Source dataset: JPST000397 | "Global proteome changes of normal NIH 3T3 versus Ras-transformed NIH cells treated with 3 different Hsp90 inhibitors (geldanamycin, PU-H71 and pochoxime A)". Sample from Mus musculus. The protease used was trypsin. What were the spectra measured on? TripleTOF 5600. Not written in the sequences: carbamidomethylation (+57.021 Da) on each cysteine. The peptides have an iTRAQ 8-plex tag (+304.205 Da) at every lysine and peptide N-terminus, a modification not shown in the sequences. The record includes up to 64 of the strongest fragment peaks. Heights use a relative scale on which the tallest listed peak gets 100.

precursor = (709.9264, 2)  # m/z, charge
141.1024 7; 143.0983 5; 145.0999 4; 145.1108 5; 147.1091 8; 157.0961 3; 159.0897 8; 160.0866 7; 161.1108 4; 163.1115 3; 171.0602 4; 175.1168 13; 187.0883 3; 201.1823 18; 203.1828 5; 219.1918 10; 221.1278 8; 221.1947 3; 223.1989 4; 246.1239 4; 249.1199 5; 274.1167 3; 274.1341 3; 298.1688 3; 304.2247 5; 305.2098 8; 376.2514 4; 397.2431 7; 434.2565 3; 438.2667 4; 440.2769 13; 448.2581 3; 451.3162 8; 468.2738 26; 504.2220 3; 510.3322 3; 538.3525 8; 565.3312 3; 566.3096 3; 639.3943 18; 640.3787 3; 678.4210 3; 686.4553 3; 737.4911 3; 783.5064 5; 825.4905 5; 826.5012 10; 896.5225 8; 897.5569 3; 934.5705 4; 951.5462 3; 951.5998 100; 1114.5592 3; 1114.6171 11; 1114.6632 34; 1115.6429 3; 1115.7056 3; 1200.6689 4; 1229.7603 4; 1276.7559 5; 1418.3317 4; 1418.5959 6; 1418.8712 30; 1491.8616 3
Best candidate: YPAPSLVIVR
Confidence in the match: 0.90
Elemental formula: C60[13C]7H111N16[15N]O16; Theoretical neutral mass: 1417.8600 Da; Precursor error: -15.3 ppm; Bonds covered: 5 of 9; Protein: Transmembrane protein 59 (Tmem59, Q9QY73)
Peak identities:
y1+ 175.1168
tag ion 305.2098
internal-PSLV 397.2431
a1+ 440.2769
b1+ 468.2738
b2+ 565.3312
y6+ 686.4553
y7+ 783.5064
y9-NH3+ 934.5705
y9+ 951.5998
precursor+ 1418.8712